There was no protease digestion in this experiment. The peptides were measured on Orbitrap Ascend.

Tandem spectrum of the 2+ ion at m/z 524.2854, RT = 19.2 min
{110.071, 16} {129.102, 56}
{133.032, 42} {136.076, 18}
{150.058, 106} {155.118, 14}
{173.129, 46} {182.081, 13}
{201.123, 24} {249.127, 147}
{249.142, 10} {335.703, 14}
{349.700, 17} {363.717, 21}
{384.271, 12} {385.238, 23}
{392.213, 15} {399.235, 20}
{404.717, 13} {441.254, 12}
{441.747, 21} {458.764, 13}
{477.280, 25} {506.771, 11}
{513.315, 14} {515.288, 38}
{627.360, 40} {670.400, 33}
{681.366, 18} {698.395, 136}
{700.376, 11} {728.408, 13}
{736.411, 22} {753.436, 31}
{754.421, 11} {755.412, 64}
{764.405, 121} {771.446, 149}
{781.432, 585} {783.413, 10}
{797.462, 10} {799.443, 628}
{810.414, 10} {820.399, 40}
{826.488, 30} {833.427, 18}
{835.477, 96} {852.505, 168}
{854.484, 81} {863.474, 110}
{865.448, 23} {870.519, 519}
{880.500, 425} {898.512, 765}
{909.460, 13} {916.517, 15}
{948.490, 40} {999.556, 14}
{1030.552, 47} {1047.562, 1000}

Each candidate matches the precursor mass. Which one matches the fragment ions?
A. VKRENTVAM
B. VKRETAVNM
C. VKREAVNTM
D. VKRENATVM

The answer is D.

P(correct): 99%
Assignments:
y1 150.06
int TV-28 173.13
int TV 201.12
y2 249.13
b6^2+ 349.70
b3 384.27
b4 513.32
b5 627.36
a6 670.40
b6-17 681.37
b6 698.40
a7 771.45
b7-18 781.43
b7 799.44
y7 820.40
a8 870.52
b8-18 880.50
b8 898.51
y8 948.49
prec 1047.56